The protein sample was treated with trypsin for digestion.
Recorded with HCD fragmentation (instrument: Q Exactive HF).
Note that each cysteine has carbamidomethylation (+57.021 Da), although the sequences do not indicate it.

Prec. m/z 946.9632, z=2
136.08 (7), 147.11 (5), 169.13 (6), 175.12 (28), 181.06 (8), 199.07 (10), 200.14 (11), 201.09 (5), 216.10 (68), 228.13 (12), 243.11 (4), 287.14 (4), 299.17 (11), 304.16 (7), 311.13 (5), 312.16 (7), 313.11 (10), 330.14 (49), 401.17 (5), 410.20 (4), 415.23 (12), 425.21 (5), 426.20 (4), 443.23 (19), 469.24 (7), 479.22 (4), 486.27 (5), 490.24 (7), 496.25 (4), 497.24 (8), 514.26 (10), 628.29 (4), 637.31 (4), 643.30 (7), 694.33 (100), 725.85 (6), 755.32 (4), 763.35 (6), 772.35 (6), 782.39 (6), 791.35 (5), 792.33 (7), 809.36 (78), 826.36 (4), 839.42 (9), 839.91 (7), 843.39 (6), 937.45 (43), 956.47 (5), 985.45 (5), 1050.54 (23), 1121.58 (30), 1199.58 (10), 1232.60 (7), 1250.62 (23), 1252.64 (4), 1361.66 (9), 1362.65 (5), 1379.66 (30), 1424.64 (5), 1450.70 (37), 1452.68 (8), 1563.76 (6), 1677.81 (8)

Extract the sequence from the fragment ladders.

Precursor m/z = 946.9632, charge = 2+, neutral mass = 1891.912 Da.

The y series goes from the C-terminus, and its starting value is water plus a proton (19.018):
y1 175.12: +156.10 = R
y2 304.16: +129.04 = E
y3 490.24: +186.08 = W
y4 637.31: +147.07 = F
y5 694.33: +57.02 = G
y6 809.36: +115.03 = tentatively D
y7 937.45: +128.09 = K
y8 1050.54: +113.09 = L/I
y9 1121.58: +71.04 = A
y10 1250.62: +129.04 = E
y11 1379.66: +129.04 = E
y12 1450.70: +71.04 = A
y14 1677.81: +227.11 = a mass that would fit L/I + N, or Q + V
The last y ion falls 215.11 short of MH+, which corresponds to a mass that would fit K + S, or N + T, or Q + S

b series, read from the N-terminus, beginning at a proton (1.007):
b2 216.10: +215.09 = a mass that would fit N + T, or Q + S
b3 330.14: +114.04 = N
b4 443.23: +113.09 = L/I
b5 514.26: +71.03 = A
b6 643.30: +129.04 = E
b7 772.35: +129.05 = E
b8 843.39: +71.04 = A
b9 956.47: +113.08 = L/I
b11 1199.58: +243.11 = a mass that would fit D + K, or G + W

That gives [215.09]NLAEEALK[115.03]GFWER; these steps do not settle the rest. Any L could be I.

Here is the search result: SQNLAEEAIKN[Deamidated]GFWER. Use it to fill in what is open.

- SQ: calculated 215.091, observed 215.09
- N[Deamidated]: calculated 115.027, observed 115.03
Peptide mass: 1891.906 Da (calculated).

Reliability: 99%
Fragment ions: y1 at 175.12 | b2-NH3 at 199.07 | int(NL-CO) at 200.14 | int(AE) at 201.09 | b2 at 216.10 | int(NL) at 228.13 | int(QN) at 243.11 | y2-NH3 at 287.14 | int(NLA) at 299.17 | y2 at 304.16 | b3-NH3 at 313.11 | b3 at 330.14 | a4 at 415.23 | b4-H2O at 425.21 | b4-NH3 at 426.20 | b4 at 443.23 | a5 at 486.27 | y3 at 490.24 | b5-H2O at 496.25 | b5-NH3 at 497.24 | b5 at 514.26 | y4 at 637.31 | b6 at 643.30 | y5 at 694.33 | y12 2+ at 725.85 | b7-NH3 at 755.32 | b7 at 772.35 | y13 2+ at 782.39 | y6-H2O at 791.35 | y6-NH3 at 792.33 | y6 at 809.36 | b8-NH3 at 826.36 | y14 2+ at 839.42 | b8 at 843.39 | y7 at 937.45 | b9 at 956.47 | y8 at 1050.54 | y9 at 1121.58 | b11 at 1199.58 | y10-H2O at 1232.60 | y10 at 1250.62 | y11-NH3 at 1362.65 | y11 at 1379.66 | y12 at 1450.70 | y14 at 1677.81